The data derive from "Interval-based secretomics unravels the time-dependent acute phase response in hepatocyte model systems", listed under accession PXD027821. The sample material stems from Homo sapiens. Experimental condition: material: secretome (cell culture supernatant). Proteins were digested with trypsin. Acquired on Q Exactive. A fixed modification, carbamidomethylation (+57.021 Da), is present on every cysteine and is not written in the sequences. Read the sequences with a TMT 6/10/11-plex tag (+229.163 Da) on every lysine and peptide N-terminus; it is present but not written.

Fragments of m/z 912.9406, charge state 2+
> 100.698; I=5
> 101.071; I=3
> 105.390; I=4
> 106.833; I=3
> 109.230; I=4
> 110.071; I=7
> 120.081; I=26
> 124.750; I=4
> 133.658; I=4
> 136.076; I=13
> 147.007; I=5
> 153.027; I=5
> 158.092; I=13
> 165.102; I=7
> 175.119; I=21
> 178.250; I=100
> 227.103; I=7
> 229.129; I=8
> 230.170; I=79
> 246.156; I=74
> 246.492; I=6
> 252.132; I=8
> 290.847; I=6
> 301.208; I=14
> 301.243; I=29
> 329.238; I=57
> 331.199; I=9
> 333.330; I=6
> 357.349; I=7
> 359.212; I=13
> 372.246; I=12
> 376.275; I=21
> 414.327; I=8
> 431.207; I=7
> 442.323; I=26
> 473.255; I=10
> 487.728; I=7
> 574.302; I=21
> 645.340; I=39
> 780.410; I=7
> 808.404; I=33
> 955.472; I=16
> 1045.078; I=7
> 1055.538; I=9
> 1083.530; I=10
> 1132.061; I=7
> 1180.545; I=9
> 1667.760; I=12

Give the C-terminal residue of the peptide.
R, arginine.

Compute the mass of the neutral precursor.
The neutral mass is 1823.867 Da, from (m/z − 1.00728) × 2.

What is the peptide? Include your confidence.
ENTAYFQFFSDAR, very strong, 99%

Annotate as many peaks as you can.
immonium Q 101.071, immonium F 120.081, immonium Y 136.076, y1-NH3+ 158.092, y1+ 175.119, y2-NH3+ 229.129, whole tag 230.170, y2+ 246.156, b1+ 359.212, b2+ 473.255, b3+ 574.302, b4+ 645.340, a5+ 780.410, b5+ 808.404, b6+ 955.472, a7+ 1055.538, b7+ 1083.530, y9+ 1180.545

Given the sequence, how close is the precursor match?
The calculated m/z comes out at 912.9414, for an error of -0.8 ppm.

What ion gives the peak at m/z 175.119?
Assignment for m/z 175.119: y1+, i.e. the last residue (R), charge 1+.